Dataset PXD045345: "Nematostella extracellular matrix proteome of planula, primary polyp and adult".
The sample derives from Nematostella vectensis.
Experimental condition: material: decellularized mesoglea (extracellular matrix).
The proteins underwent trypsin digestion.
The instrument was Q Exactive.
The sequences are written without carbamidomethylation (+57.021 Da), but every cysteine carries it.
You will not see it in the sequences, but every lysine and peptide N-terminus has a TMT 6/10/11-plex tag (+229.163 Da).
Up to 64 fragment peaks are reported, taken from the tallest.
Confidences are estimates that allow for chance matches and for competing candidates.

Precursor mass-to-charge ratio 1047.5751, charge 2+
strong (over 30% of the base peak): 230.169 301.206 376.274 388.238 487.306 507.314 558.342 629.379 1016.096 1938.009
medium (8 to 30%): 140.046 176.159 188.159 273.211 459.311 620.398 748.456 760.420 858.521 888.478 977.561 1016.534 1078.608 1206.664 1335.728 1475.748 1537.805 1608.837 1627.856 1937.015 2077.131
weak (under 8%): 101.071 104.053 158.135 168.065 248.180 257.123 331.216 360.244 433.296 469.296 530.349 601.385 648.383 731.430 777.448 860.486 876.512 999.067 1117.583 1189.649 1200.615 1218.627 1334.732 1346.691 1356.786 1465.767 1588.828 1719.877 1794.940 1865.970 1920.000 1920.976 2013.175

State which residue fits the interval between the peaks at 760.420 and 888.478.
The difference is 128.058, which corresponds to glutamine (Q), residue mass 128.059.

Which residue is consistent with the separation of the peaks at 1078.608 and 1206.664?
The match is glutamine (Q): gap 128.056, residue mass 128.059.

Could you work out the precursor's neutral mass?
2093.136 Da; that is (m/z − 1.00728) times 2.

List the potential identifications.
ASVAAMQQTTQQIMK
How sure: 0.99

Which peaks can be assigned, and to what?
| m/z | ion |
|---|---|
| 101.071 | immonium Q |
| 104.053 | immonium M |
| 230.169 | cleaved tag |
| 257.123 | int. QQ |
| 273.211 | a1 |
| 301.206 | b1 |
| 360.244 | a2 |
| 376.274 | y1 |
| 388.238 | b2 |
| 459.311 | a3 |
| 469.296 | b3-H2O |
| 487.306 | b3 |
| 507.314 | y2 |
| 530.349 | a4 |
| 558.342 | b4 |
| 601.385 | a5 |
| 620.398 | y3 |
| 629.379 | b5 |
| 731.430 | y4-NH3 |
| 748.456 | y4 |
| 760.420 | b6 |
| 860.486 | a7 |
| 876.512 | y5 |
| 888.478 | b7 |
| 977.561 | y6 |
| 1016.534 | b8 |
| 1078.608 | y7 |
| 1117.583 | b9 |
| 1189.649 | y8-NH3 |
| 1200.615 | b10-H2O |
| 1206.664 | y8 |
| 1218.627 | b10 |
| 1334.732 | y9 |
| 1346.691 | b11 |
| 1465.767 | y10 |

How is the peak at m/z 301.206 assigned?
The annotation at m/z 301.206 is b1, which stands for the first residue (A), charge 1+.